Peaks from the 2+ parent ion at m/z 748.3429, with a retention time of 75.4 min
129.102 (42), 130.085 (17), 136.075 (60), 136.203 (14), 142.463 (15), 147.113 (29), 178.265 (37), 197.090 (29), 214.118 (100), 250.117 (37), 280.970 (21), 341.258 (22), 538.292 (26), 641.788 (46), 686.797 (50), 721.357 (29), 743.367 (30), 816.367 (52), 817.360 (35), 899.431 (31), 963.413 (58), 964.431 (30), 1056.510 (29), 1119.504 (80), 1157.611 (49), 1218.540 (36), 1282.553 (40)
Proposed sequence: VNYGVM(ox)YDYVEK (prob. 0.99)
Chemical formula: C68H98N14O22S
Mass error: +0.8 ppm
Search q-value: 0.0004
Peak identities:
129.102 42 y1-H2O
130.085 17 y1-NH3
136.075 60 imm(Y)
136.203 14 unassigned
142.463 15 unassigned
147.113 29 y1
178.265 37 unassigned
197.090 29 b2-NH3
214.118 100 b2
250.117 37 unassigned
280.970 21 unassigned
341.258 22 unassigned
538.292 26 y4
641.788 46 y10^2+
686.797 50 unassigned
721.357 29 unassigned
743.367 30 unassigned
816.367 52 y6
817.360 35 unassigned
899.431 31 unassigned
963.413 58 y7
964.431 30 unassigned
1056.510 29 unassigned
1119.504 80 y9
1157.611 49 unassigned
1218.540 36 unassigned
1282.553 40 y10

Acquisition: Recorded for this sample: organism: Saccharomyces cerevisiae. The proteins were cleaved with trypsin. Precursors were fragmented using HCD.